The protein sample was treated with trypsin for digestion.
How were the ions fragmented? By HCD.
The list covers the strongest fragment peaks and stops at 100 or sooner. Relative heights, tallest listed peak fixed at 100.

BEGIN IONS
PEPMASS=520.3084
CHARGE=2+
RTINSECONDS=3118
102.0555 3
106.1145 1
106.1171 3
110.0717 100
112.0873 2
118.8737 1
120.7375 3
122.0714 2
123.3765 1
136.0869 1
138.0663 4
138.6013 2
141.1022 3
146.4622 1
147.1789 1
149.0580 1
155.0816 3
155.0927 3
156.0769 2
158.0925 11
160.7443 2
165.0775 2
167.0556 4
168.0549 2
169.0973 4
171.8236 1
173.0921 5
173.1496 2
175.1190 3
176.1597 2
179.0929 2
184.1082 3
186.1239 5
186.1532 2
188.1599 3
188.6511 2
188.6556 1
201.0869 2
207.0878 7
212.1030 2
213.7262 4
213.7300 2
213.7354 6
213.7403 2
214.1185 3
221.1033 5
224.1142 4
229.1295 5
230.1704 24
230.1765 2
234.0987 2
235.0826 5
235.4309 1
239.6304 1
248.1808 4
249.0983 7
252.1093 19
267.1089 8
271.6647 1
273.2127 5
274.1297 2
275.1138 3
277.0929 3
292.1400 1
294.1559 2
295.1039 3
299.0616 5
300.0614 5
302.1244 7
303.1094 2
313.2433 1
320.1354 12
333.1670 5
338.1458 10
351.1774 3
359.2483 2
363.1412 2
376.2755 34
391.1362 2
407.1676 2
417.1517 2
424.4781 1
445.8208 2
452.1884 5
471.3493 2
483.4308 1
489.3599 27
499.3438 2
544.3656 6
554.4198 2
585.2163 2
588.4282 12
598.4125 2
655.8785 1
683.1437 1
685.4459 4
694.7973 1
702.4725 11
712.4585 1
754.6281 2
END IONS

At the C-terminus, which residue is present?
K (lysine).

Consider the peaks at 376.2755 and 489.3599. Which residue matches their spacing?
Observed 113.0844, residue mass 113.0841, matched to leucine or isoleucine (L/I).

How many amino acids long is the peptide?
7 amino acid residues.

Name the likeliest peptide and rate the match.
- AEHNVLK(+229.16) (95%)

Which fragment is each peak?
immonium E at 102.0555, immonium H at 110.0717, a2 at 173.0921, internal-NV-CO at 186.1239, b2 at 201.0869, internal-NV at 214.1185, internal-HN-CO at 224.1142, cleaved tag at 230.1704, internal-EH-H2O at 249.0983, internal-HN at 252.1093, internal-EH at 267.1089, b3-H2O at 320.1354, b3 at 338.1458, internal-HNV at 351.1774, y1-NH3 at 359.2483, y1 at 376.2755, b4 at 452.1884, y2-H2O at 471.3493, y2 at 489.3599, y3 at 588.4282, y4-NH3 at 685.4459, y4 at 702.4725